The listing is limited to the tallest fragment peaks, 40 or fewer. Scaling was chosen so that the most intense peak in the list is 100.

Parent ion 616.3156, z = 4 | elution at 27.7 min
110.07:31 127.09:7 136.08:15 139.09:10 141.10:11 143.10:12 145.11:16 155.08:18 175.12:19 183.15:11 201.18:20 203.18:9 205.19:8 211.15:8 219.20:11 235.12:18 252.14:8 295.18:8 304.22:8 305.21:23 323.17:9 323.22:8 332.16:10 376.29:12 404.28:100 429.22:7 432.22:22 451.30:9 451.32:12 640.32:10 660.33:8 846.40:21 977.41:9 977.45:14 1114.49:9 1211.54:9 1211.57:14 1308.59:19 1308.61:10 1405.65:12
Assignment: (itraq8)-VPFSPGPAPPPHMGELDQER
Confidence in the match: 0.99
Competing matches: -
Mass error: -1.4 ppm; Backbone bonds with an ion: 10 of 19; Observed mass: 2461.233 Da; Stretches of unproven order: P2-A8, G14-E15, L16-D17, Q18-E19
Interpreted peaks: 110.07 (imm H), 127.09 (internal PG-CO), 155.08 (internal PG), 175.12 (y1), 235.12 (internal PH), 305.21 (cleaved tag), 323.17 (internal PGPA), 376.29 (a1), 404.28 (b1), 429.22 (internal PPPH), 432.22 (y3), 660.33 (y5), 846.40 (y7), 977.45 (y8), 1114.49 (y9), 1211.54 (y10), 1308.61 (y11), 1405.65 (y12)

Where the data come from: Sample species: Felis catus. Conditions of this sample: time: 7 days post-infection. The protease used was trypsin. Instrument for these spectra: TripleTOF 5600.